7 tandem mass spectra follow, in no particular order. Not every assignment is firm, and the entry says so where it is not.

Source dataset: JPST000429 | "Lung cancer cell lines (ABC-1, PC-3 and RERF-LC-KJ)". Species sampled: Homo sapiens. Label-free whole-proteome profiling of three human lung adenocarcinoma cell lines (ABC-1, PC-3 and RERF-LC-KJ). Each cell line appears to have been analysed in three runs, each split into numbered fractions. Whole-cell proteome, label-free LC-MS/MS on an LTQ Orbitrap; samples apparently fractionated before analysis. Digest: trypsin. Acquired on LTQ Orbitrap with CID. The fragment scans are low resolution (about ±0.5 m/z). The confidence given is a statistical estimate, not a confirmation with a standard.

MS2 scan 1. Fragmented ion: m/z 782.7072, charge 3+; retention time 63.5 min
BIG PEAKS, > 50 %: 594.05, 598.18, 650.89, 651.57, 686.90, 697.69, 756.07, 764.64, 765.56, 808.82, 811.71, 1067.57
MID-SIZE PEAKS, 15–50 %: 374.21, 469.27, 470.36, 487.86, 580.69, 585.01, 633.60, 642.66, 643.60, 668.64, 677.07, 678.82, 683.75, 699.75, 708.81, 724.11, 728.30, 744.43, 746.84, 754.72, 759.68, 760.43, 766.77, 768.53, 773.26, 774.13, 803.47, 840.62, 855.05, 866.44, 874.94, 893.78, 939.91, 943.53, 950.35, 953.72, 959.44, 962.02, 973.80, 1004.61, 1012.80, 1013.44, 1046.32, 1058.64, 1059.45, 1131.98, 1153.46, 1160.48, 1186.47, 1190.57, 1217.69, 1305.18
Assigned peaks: 469.27 [y3 +FFR] | 598.18 [y4 +E] | 487.86 [y7++ +YNV] | 1186.47 [y9 +PD] | 594.05 [y9++] | 650.89 [y10++ +N] | 724.11 [y11++ +M(ox)] | 950.35 [y15++] | 1067.57 [y17++ +AY] | 1046.32 [b9] | 1160.48 [b10 +N] | 580.69 [b10++] | 686.90 [b12++ +PD] | 768.53 [b13++ +Y] | 874.94 [b15++ +NV] | 939.91 [b16++ +E] | 1012.80 [b17++ +F] | 1058.64 [y17-H2O++]
Best candidate: IVAYHDSIM(ox)NPDYNVEFFR - almost certain
Share of listed intensity explained: 31%
Species: Homo sapiens
Precursor neutral mass: 2345.100 Da

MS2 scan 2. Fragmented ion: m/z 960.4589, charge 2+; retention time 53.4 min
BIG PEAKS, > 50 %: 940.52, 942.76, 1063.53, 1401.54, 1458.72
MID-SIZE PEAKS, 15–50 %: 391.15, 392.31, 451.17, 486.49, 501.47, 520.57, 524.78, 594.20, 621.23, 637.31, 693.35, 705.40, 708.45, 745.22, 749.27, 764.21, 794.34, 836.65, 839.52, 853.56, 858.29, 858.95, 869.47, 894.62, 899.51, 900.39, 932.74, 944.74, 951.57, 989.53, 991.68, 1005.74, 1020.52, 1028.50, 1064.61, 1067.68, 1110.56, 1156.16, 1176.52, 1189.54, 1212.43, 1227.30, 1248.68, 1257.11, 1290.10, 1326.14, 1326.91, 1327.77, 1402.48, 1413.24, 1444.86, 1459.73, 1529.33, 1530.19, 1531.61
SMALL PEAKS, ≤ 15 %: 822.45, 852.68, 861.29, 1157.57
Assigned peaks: 594.20 [y6] | 693.35 [y7 +V] | 764.21 [y8 +A] | 1063.53 [y11 +GLE] | 1176.52 [y12 +L] | 1401.54 [y15 +PGA] | 1458.72 [y16 +G] | 391.15 [b3 +C[+71.0371]SE] | 1227.30 [b13] | 951.57 [parent-H2O++] | 1064.61 [y11 iso1] | 1402.48 [y15 iso1] | 1459.73 [y16 iso1]
Best candidate: C[+71.0371]SEAGPGALGLEAVSDSGTK - highly likely
Species: Homo sapiens
Precursor neutral mass: 1918.903 Da

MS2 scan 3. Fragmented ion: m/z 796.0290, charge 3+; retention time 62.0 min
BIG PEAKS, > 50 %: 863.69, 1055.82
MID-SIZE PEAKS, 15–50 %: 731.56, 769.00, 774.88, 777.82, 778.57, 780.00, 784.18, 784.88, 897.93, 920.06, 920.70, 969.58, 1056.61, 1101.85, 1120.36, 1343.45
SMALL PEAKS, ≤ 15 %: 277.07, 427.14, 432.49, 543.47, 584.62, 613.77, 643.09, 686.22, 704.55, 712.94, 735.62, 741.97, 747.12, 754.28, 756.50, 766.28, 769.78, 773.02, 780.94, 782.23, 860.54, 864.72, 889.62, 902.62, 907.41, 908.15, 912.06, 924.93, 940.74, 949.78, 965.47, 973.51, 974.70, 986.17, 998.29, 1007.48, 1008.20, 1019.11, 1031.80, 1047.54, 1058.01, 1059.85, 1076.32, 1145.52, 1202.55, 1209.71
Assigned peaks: 543.47 [y9++] | 686.22 [y12++ +EGV] | 777.82 [y14++ +AL] | 863.69 [y16++ +GN] | 920.06 [y17++ +L] | 613.77 [y17+++] | 969.58 [y18++ +V] | 998.29 [y19++ +G] | 747.12 [y21+++ +EN(deam)] | 277.07 [b2 +M(ox)E] | 1145.52 [b11] | 1202.55 [b12 +G] | 889.62 [b17-H2O++] | 1055.82 [y20++ or b20++] | 1120.36 [y21++ or b21++]
Best candidate: M(ox)EN(deam)GVLGNALEGVHVEEEEGEK - more likely than not
Precursor neutral mass: 2385.065 Da

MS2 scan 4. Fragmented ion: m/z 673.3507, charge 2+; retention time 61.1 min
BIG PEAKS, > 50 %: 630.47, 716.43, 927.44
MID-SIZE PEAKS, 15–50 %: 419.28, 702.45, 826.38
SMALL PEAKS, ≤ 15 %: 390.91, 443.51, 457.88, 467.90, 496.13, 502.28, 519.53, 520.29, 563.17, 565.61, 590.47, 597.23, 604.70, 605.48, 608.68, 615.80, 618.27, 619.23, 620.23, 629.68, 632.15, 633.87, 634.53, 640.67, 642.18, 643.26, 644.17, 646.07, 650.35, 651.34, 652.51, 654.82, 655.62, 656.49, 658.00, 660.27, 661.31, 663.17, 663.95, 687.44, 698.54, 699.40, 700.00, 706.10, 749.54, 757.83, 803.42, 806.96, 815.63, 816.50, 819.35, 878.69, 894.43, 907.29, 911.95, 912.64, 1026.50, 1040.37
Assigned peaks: 630.47 [y7] | 826.38 [y9 +PV] | 927.44 [y10 +T] | 520.29 [b5] | 716.43 [b7 +PV] | 1026.50 [b11] | 502.28 [b5-H2O] | 419.28 [b4 or y4]
Best candidate: ASFITPVPGGVGPM(ox) - more likely than not
Precursor neutral mass: 1344.687 Da

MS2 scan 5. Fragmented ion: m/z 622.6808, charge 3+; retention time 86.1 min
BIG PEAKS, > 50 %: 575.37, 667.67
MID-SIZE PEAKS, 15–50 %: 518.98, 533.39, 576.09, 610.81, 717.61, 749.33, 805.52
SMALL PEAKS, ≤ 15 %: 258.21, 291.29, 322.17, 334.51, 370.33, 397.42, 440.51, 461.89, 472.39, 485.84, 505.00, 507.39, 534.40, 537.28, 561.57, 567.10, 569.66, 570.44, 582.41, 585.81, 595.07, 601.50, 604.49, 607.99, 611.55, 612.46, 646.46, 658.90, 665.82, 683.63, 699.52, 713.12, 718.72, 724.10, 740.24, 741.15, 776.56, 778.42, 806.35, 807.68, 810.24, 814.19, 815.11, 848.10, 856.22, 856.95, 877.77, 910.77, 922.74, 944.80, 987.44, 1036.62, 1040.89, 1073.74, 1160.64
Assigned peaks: 370.33 [y3 +LTH] | 533.39 [y4 +Y] | 646.46 [y5 +L] | 717.61 [y6 +A] | 1073.74 [y9 +ENI] | 922.74 [b8] | 461.89 [b8++] | 1036.62 [b9 +N] | 518.98 [b9++] | 575.37 [b10++ +I] | 610.81 [b11++ +A] | 667.67 [b12++ +L] | 749.33 [b13++ +Y] | 805.52 [b14++ +L] | 699.52 [y6-H2O] | 776.56 [b7-NH3] | 534.40 [y4 iso1] | 718.72 [y6 iso1]
Best candidate: RPNQALLENIALYLTH - almost certain
Share of listed intensity explained: 63%
Species: Homo sapiens
Precursor neutral mass: 1865.021 Da

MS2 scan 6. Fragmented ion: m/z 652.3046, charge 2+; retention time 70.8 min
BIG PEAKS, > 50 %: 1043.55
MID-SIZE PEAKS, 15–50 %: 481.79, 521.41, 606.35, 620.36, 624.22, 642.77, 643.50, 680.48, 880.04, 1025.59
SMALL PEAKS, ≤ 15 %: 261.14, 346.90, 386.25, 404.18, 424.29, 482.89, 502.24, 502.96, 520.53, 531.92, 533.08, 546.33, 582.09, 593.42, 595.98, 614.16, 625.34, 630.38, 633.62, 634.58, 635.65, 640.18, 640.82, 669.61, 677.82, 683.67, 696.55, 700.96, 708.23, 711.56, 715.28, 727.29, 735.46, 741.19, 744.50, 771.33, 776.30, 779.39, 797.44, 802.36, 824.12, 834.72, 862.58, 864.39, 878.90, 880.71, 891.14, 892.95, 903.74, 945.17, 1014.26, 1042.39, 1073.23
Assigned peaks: 404.18 [y3 +HTF] | 680.48 [y5 +FE] | 779.39 [y6 +V] | 1043.55 [y8 +YT] | 595.98 [y9++ +M(ox)] | 261.14 [b2 +IM(ox)] | 424.29 [b3 +Y] | 624.22 [b5 +TV] | 771.33 [b6 +F] | 386.25 [y3-H2O] | 606.35 [b5-H2O] | 643.50 [parent-H2O++] | 625.34 [b5 iso1]
Best candidate: IM(ox)YTVFEHTF - almost certain
Share of listed intensity explained: 40%
Species: Homo sapiens
Precursor neutral mass: 1302.595 Da

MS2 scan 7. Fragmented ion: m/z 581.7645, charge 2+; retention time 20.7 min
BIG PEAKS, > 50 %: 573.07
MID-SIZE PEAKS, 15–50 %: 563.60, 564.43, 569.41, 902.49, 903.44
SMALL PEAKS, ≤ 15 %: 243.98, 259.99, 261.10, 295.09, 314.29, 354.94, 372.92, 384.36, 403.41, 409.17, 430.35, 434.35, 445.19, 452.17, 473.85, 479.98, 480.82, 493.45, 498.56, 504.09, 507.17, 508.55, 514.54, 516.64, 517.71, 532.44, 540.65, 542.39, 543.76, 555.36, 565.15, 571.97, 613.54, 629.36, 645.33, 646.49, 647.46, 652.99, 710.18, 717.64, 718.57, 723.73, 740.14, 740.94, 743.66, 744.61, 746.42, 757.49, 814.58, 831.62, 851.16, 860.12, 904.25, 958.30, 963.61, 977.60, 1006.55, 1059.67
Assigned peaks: 403.41 [y3 +VER] | 532.44 [y4 +Q(deam)] | 647.46 [y5 +D] | 718.57 [y6 +A] | 259.99 [b2 +MQ] | 445.19 [b4 +AN] | 629.36 [y5-H2O] | 814.58 [y7-H2O] | 314.29 [b3-NH3] | 831.62 [a8] | 573.07 [parent-H2O++]
Best candidate: MQANADQ(deam)VER - highly likely
Share of listed intensity explained: 33%
Species: Homo sapiens
Precursor neutral mass: 1161.514 Da